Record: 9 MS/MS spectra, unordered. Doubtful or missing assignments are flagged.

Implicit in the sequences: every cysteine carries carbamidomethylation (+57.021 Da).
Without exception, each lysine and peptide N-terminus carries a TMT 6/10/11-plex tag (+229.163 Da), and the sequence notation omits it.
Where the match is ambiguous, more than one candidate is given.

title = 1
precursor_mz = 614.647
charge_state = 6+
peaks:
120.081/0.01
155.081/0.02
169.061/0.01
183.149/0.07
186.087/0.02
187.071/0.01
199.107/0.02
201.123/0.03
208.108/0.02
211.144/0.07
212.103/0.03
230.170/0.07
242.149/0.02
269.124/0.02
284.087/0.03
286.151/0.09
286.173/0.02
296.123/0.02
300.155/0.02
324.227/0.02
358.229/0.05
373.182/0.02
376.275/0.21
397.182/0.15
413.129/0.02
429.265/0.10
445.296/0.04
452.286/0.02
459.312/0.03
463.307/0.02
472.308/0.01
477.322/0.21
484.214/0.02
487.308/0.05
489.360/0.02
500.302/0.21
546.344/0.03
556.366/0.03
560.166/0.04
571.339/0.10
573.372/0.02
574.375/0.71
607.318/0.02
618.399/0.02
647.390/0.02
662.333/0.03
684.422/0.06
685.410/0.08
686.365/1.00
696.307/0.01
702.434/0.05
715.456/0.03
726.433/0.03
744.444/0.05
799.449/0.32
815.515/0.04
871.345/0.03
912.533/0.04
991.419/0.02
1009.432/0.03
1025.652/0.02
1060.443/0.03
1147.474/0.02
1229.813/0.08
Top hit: GAAAADLLSSSPESQHGGTQS(ph)PGGGQPLLQPTK (very low, 30%) / GAAAADLLSSS(ph)PESQHGGTQSPGGGQPLLQPTK (very low, 30%) / GAAAADLLS(ph)SSPESQHGGTQSPGGGQPLLQPTK (very low, 10%) / GAAAADLLSS(ph)SPESQHGGTQSPGGGQPLLQPTK (very low, 10%)
The fragments leave the site open.
Observed mass: 3681.838 Da
Identified fragments (best match):
y1 376.275
y2 477.322
y3 574.375
y4 702.434
y5 815.515
y7 1025.652
b2 358.229
b3 429.265
b4 500.302
b5 571.339
b6 686.365
b7 799.449
b8 912.533
y2-H2O 459.312
y3-H2O 556.366
y4-H2O 684.422
y4-NH3 685.410
a4 472.308
internal PG 155.081
internal PL-CO 183.149
internal GQ 186.087
internal AD 187.071
internal PT 199.107
internal LS 201.123
internal PL 211.144
internal PGG 212.103
internal LQ 242.149
internal PGGG 269.124
internal ADL 300.155
internal PLL 324.227
internal PGGGQ 397.182
internal QPLL 452.286
whole tag 230.170

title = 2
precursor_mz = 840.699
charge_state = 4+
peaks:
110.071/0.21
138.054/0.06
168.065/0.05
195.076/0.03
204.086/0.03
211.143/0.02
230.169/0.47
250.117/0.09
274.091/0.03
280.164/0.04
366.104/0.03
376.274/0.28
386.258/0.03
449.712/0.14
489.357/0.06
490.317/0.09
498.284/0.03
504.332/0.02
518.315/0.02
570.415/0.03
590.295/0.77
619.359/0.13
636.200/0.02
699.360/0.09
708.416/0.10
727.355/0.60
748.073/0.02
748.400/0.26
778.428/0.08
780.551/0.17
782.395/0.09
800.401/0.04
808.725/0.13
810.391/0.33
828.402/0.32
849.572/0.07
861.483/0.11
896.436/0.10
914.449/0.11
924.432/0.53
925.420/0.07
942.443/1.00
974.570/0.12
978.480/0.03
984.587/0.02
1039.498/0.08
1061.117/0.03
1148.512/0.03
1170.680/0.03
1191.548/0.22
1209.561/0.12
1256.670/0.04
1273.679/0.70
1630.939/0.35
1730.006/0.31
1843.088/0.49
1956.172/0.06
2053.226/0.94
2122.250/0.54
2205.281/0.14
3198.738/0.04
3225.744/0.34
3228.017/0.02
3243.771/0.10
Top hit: TGSDHTNPTS(ph)PLLVKPSDLLEENK (fairly high, 85%) / TGSDHTNPT(ph)SPLLVKPSDLLEENK (very low, 10%)
The fragments leave the site open.
Chemical formula: C135[13C]12H243N33[15N]3O50P
Bond coverage: 17 of 23
Protein match: RalBP1-associated Eps domain-containing protein 1 (REPS1, Q96D71)
Observed mass: 3358.767 Da
Identified fragments (best match):
y1 376.274
y2 490.317
y3 619.359
y4 748.400
y5 861.483
y6 974.570
y9 1273.679
y10 1630.939
y11 1730.006
y12 1843.088
y13 1956.172
y14 2053.226
b4 590.295
b5 727.355
b6 828.402
b7 942.443
b8 1039.498
y15-H3PO4 2122.250
b6-H2O 810.391
b7-H2O 924.432
b7-NH3 925.420
b10-H3PO4 1209.561
a5 699.360
a7 914.449
internal PL 211.143
internal PTS(ph) 366.104
internal LVK 570.415
internal PLLVK 780.551
Imm-H 110.071
whole tag 230.169

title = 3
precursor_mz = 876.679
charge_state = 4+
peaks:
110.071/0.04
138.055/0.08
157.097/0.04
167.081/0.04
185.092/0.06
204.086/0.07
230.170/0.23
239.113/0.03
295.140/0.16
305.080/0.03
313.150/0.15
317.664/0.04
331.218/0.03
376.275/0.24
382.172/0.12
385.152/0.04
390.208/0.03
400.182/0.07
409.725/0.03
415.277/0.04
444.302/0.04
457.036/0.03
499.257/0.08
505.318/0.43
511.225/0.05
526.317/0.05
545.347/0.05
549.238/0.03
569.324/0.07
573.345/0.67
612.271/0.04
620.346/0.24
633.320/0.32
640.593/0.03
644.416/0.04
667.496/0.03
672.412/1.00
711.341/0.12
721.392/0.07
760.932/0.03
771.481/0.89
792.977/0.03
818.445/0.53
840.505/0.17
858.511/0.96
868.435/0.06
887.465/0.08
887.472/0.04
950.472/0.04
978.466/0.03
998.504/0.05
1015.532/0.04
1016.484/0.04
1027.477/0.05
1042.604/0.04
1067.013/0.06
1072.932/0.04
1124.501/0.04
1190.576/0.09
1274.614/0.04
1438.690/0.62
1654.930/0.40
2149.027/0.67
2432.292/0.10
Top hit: TLEVVSPSQSVTGSAGHTPYYQS(ph)PTDEK (high, 98%)
Chemical formula: C144[13C]8H238N35[15N]2O55P
Bond coverage: 12 of 27
Protein match: Microtubule-associated protein 1B (MAP1B, P46821)
Observed mass: 3502.687 Da
Identified fragments:
y1 376.275
y2 505.318
y3 620.346
y4 721.392
y5 818.445
y5 2+ 409.725
b1 331.218
b2 444.302
b3 573.345
b4 672.412
b5 771.481
b6 858.511
b8 1042.604
y6-H3PO4 887.465
y7-H3PO4 1015.532
y18-H3PO4 2149.027
y22-H3PO4 2+ 1274.614
b6-H2O 840.505
a3 545.347
a4 644.416
internal SP-CO 157.097
internal SP-H2O 167.081
internal SP 185.092
internal HT 239.113
internal PSQ-H2O 295.140
internal PSQ 313.150
internal SPSQ 400.182
Imm-H 110.071
whole tag 230.170

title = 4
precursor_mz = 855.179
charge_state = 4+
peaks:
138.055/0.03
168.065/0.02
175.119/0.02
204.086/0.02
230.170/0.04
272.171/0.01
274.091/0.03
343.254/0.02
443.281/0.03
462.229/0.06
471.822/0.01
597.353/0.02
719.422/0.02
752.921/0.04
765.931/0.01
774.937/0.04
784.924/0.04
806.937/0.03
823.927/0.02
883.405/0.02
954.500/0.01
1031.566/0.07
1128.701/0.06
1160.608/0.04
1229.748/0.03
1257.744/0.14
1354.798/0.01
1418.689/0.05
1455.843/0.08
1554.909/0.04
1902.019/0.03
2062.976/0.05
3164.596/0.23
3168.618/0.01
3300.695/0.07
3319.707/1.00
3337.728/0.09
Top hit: LLKEGEEPTVYS(ph)DEEEPKDESAR (high, 98%)
Chemical formula: C136[13C]12H237N31[15N]3O55P
Bond coverage: 12 of 22
Protein match: Membrane-associated progesterone receptor component 1 (PGRMC1, O00264)
Observed mass: 3416.687 Da
Identified fragments:
y1 175.119
y4 462.229
y7 1031.566
y8 1160.608
y10 1418.689
b1 343.254
b4 2+ 471.822
b6 1128.701
b7 1257.744
b8 1354.798
b9 1455.843
b10 1554.909
y13-H3PO4 2+ 883.405
y16-H3PO4 2062.976
b9-H2O 2+ 719.422
b13-H3PO4 1902.019
a7 1229.748
whole tag 230.170

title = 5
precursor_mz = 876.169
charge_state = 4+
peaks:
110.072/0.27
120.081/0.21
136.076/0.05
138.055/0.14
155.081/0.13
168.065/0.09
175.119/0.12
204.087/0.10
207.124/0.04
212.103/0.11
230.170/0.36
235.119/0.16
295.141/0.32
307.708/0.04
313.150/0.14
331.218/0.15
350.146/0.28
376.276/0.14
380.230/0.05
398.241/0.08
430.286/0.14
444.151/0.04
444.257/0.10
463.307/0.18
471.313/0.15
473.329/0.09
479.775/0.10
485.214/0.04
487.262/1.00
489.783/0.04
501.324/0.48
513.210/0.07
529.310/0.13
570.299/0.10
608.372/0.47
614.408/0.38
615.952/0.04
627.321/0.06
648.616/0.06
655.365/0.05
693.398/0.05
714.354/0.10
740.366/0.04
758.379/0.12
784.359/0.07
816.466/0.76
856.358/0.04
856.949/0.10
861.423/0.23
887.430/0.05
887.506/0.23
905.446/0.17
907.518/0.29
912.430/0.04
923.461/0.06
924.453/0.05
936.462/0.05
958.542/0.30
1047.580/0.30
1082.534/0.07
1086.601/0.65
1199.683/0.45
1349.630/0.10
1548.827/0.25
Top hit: TVAISDAAQLPHDYCTTPGGTLFSTT(ph)PGGTR (fairly high, 95%)
Chemical formula: C145[13C]4H235N39[15N]O53PS
Bond coverage: 14 of 30
Protein match: Eukaryotic translation initiation factor 4E-binding protein 2 (EIF4EBP2, Q13542)
Observed mass: 3500.647 Da
Identified fragments:
y1 175.119
y5 487.262
y8 856.358
b1 331.218
b2 430.286
b3 501.324
b4 614.408
b6 816.466
b7 887.506
b8 958.542
b9 1086.601
b10 1199.683
b13 1548.827
b15 2+ 936.462
y6-H3PO4 570.299
y8-H3PO4 758.379
y9-H3PO4 905.446
a3 473.329
internal PG 155.081
internal PH-CO 207.124
internal PGG 212.103
internal PH 235.119
internal TPGG 313.150
internal PHD 350.146
internal PHDY 513.210
Imm-H 110.072
Imm-F 120.081
Imm-Y 136.076
whole tag 230.170

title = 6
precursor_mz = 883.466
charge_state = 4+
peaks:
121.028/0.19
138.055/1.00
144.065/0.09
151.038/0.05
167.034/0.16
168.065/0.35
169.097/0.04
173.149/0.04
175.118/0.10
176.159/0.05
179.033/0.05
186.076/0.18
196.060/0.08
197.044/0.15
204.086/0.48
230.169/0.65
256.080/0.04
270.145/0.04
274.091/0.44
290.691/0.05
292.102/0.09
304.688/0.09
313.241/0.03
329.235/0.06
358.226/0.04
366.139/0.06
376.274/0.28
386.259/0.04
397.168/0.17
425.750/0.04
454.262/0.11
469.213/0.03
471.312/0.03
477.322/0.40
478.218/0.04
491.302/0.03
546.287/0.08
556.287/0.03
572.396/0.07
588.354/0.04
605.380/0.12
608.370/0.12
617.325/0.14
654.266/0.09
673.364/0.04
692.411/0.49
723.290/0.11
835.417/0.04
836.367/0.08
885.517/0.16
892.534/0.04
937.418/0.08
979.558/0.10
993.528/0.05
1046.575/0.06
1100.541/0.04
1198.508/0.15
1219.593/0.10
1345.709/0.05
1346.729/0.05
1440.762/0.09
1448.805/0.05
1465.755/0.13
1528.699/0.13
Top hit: S(ph)QESLTENPSETLKPATSISSISQTK (fairly high, 90%)
Chemical formula: C139[13C]12H256N34[15N]3O56P
Bond coverage: 10 of 25
Protein match: Neurobeachin (NBEA, Q8NFP9)
Observed mass: 3529.835 Da
Identified fragments:
y1 376.274
y2 477.322
y3 605.380
y4 692.411
y6 892.534
y7 979.558
y12 1448.805
b1 397.168
b3 654.266
b8 1198.508
y3-NH3 588.354
b3-H3PO4 556.287
b4-H2O 723.290
b5-H2O 836.367
b6-H2O 937.418
b8-H3PO4 1100.541
internal PAT 270.145
internal TLK 572.396
internal PSETLK 885.517
whole tag 230.169

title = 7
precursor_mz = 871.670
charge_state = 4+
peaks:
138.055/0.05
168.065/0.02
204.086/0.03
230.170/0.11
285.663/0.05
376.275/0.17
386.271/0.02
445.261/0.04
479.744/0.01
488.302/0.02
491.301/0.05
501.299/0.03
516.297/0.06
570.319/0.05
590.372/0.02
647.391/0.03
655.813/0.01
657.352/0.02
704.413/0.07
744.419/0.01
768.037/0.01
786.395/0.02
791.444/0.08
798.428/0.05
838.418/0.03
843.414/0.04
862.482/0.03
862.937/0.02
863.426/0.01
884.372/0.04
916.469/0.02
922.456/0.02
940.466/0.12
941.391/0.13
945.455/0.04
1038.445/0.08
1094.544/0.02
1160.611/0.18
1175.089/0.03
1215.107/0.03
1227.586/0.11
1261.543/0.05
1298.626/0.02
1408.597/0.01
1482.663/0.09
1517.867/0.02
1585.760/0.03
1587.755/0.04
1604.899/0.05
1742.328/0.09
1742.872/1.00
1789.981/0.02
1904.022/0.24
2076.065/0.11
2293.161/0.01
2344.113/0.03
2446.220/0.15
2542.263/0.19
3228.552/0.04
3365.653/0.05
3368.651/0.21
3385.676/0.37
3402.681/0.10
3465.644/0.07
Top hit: RDS(ph)SEGPPGSEGDGGGQSKPSNASGGVDK (high, 98%)
Chemical formula: C130[13C]12H231N39[15N]3O57P
Bond coverage: 19 of 28
Protein match: SNF-related serine/threonine-protein kinase (SNRK, Q9NRH2)
Observed mass: 3482.651 Da
Identified fragments:
y1 376.275
y2 491.301
y3 590.372
y4 647.391
y5 704.413
y6 791.444
y7 862.482
y10 1160.611
y11 1517.867
y12 1604.899
y14 1789.981
y16 1904.022
y18 2076.065
y21 2+ 1175.089
y22 2446.220
b1 386.271
b2 501.299
b5 884.372
b6 941.391
b7 1038.445
b11 1408.597
y22-NH3 2+ 1215.107
b3-H3PO4 570.319
b3-H3PO4 2+ 285.663
b4-H3PO4 657.352
b5-H3PO4 786.395
b6-H3PO4 843.414
b7-H3PO4 940.466
b9-H3PO4 1094.544
b10-H2O 1261.543
b11-H3PO4 2+ 655.813
b13-H3PO4 1482.663
precursor 2+ 1742.328
whole tag 230.170

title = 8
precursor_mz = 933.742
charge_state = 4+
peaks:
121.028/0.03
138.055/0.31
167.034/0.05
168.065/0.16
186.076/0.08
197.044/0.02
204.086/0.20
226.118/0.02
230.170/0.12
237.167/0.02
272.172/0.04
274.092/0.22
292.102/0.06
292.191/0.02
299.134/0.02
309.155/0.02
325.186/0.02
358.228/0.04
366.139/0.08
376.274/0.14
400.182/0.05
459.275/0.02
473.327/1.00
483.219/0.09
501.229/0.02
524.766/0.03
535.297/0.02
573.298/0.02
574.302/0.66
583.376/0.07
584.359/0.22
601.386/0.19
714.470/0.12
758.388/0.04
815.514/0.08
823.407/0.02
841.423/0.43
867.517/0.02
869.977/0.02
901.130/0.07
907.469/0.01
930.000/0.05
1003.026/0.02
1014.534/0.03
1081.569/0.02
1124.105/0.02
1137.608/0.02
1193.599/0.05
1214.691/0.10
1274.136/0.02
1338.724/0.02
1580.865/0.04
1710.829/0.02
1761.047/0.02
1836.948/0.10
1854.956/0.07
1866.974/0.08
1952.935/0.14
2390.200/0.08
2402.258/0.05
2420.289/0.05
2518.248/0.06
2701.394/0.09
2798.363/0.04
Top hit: QTDPST(ph)PQQESSKPLGGIQPSSQTIQPK (medium, 75%) / QTDPSTPQQES(ph)SKPLGGIQPSSQTIQPK (very low, 10%)
The fragments leave the site open.
Protein match: Cyclin-dependent kinase 13 (CDK13, Q14004)
Observed mass: 3730.939 Da
Identified fragments (best match):
y1 376.274
y2 473.327
y2 2+ 237.167
y3 601.386
y4 714.470
y5 815.514
y9 1214.691
b1 358.228
b2 459.275
b3 574.302
b5 758.388
b13 1952.935
b18 2390.200
b19 2518.248
y3-H2O 583.376
y3-NH3 584.359
b6-H3PO4 841.423
b13-H3PO4 1854.956
b19-H3PO4 2420.289
internal PQ 226.118
internal PLGG 325.186
internal QPSS 400.182
internal PQQE 483.219
internal PSSQT 501.229
whole tag 230.170

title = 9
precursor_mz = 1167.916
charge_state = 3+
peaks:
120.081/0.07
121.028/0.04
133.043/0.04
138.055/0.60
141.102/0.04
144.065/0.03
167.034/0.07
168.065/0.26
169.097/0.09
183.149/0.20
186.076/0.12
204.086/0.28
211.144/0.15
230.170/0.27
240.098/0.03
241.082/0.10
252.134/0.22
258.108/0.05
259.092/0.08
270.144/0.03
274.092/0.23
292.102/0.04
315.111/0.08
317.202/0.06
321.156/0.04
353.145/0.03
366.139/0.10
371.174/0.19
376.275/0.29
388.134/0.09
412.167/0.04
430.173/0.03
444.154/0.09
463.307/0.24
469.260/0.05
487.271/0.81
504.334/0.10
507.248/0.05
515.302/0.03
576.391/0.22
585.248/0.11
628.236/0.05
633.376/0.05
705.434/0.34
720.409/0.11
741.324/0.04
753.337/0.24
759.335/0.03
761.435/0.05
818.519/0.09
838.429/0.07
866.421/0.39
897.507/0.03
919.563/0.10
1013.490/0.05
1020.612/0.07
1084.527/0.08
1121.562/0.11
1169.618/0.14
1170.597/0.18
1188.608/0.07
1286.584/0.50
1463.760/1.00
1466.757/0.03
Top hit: SST(ph)PAIFASDPATCPIIPGCETTIEISK (medium, 70%) / SS(ph)TPAIFASDPATCPIIPGCETTIEISK (very low, 25%)
The fragments leave the site open.
Protein match: Multiple PDZ domain protein (MPDZ, O75970)
Observed mass: 3500.726 Da
Identified fragments (best match):
y1 376.275
y2 463.307
y3 576.391
y4 705.434
y5 818.519
y6 919.563
y7 1020.612
y11 1463.760
b1 317.202
b3 585.248
b5 753.337
b6 866.421
b7 1013.490
b8 1084.527
b10 1286.584
b3-H3PO4 487.271
b10-H3PO4 1188.608
a6 838.429
internal PA-CO 141.102
internal PA 169.097
internal PI-CO 183.149
internal PI 211.144
internal PAT-H2O 252.134
internal PAT 270.144
internal PGC 315.111
internal CPI 371.174
internal PATC 430.173
internal PGCE 444.154
Imm-F 120.081
Imm-C(cam) 133.043
whole tag 230.170

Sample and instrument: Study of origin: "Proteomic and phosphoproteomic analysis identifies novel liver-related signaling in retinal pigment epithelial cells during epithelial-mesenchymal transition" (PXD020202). Sample source (organism): Homo sapiens. enzyme=trypsin. Run on Q Exactive. Peaks come from MaxQuant's processed lists, in which most multiply charged fragments are given as 1+.